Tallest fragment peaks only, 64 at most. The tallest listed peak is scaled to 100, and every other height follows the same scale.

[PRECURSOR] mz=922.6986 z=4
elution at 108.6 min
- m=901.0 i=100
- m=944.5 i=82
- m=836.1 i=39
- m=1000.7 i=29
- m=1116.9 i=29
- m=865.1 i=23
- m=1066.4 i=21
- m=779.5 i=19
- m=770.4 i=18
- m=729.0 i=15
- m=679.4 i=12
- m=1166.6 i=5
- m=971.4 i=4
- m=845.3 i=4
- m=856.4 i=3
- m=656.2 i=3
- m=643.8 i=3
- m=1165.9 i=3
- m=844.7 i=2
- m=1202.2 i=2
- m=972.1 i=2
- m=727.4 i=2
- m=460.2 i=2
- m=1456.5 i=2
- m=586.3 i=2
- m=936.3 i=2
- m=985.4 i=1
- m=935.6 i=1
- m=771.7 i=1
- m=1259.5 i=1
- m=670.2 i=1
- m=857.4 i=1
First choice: [+229.1629]-TEPVAEEGEDAVTMLSAPEALTEEEQEELRR
How sure: 90%
Modified residues: a TMT 6/10/11-plex tag on the N-terminus
Chemical formula: C151[13C]4H252N39[15N]O61S
Mass error: -0.5 ppm
Explained intensity: 42%
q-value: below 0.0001
Source protein: Tumor protein D52 (Tpd52, Q62393)
Residues: 50-80
Species: Mus musculus
Order not fixed by the main ion series: T1-E2, P3-A5, E7-D10, L15-A17, P18-R31
Fragment assignments:
- m=901.0 i=100 (none)
- m=944.5 i=82 (none)
- m=836.1 i=39 (none)
- m=1000.7 i=29 (y17^2)
- m=1116.9 i=29 (y19^2)
- m=865.1 i=23 (y14^2)
- m=1066.4 i=21 (y18^2)
- m=779.5 i=19 (b13^2)
- m=770.4 i=18 (b13-18^2)
- m=729.0 i=15 (b12^2)
- m=679.4 i=12 (b11^2)
- m=1166.6 i=5 (none)
- m=971.4 i=4 (b17-18^2)
- m=845.3 i=4 (none)
- m=856.4 i=3 (b6)
- m=656.2 i=3 (none)
- m=643.8 i=3 (b10^2)
- m=1165.9 i=3 (y20^2)
- m=844.7 i=2 (none)
- m=1202.2 i=2 (none)
- m=972.1 i=2 (none)
- m=727.4 i=2 (b5)
- m=460.2 i=2 (b2)
- m=1456.5 i=2 (none)
- m=586.3 i=2 (none)
- m=936.3 i=2 (none)
- m=985.4 i=1 (none)
- m=935.6 i=1 (none)
- m=771.7 i=1 (none)
- m=1259.5 i=1 (none)
- m=670.2 i=1 (none)
- m=857.4 i=1 (b6 M+1)

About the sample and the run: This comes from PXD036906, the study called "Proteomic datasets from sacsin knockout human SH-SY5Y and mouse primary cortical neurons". Taxonomy: Mus musculus. Proteolytic enzyme: trypsin. Note that fragmentation was by CID. Expect fragment mass errors of up to 0.5 m/z.